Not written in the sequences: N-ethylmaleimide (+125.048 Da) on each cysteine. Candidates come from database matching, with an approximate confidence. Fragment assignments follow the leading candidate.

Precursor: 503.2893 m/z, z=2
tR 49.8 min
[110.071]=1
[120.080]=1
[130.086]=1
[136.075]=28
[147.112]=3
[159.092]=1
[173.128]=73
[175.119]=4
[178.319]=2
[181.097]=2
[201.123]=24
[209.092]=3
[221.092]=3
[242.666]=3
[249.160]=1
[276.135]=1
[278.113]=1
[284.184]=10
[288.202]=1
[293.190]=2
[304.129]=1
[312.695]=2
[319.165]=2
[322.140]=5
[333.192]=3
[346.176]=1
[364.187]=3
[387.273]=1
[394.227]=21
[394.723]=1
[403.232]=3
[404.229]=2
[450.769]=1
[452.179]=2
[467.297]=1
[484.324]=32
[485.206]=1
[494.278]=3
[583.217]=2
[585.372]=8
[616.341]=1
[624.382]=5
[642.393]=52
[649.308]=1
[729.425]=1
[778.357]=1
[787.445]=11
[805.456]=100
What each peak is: 175.119 is y1 +R; 288.202 is y2 +L; 387.273 is y3 +V; 484.324 is y4 +P; 242.666 is y4 2+; 585.372 is y5 +T; 293.190 is y5 2+; 642.393 is y6 +G; 805.456 is y7 +Y; 403.232 is y7 2+; 201.123 is b2 +SL; 364.187 is b3 +Y; 467.297 is y4-NH3; 284.184 is y5-H2O 2+; 624.382 is y6-H2O; 312.695 is y6-H2O 2+; 787.445 is y7-H2O; 394.227 is y7-H2O 2+; 394.723 is y7-NH3 2+; 450.769 is y8-H2O 2+; 346.176 is b3-H2O; 173.128 is a2; 221.092 is internal-YG; 304.129 is internal-YGT-H2O; 322.140 is internal-YGT; 136.075 is imm(Y)
Putative peptide: SLYGTPVLR - 99%
PTMs: none; Elemental formula: C46H76N12O13; Precursor error: -1.4 ppm; Observed mass: 1004.564 Da; Termini: one end was not made by the enzyme; Residues whose order the peaks leave open: S1-L2

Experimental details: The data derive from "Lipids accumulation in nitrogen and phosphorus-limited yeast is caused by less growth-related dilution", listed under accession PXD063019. The study covers Yarrowia lipolytica and Rhodotorula toruloides. Recorded for this sample: strain: IFO0880; material: cells; method: label-free data-dependent acquisition, Orbitrap Fusion Lumos. The digest was prepared with trypsin. Tandem mass spectra were obtained by HCD.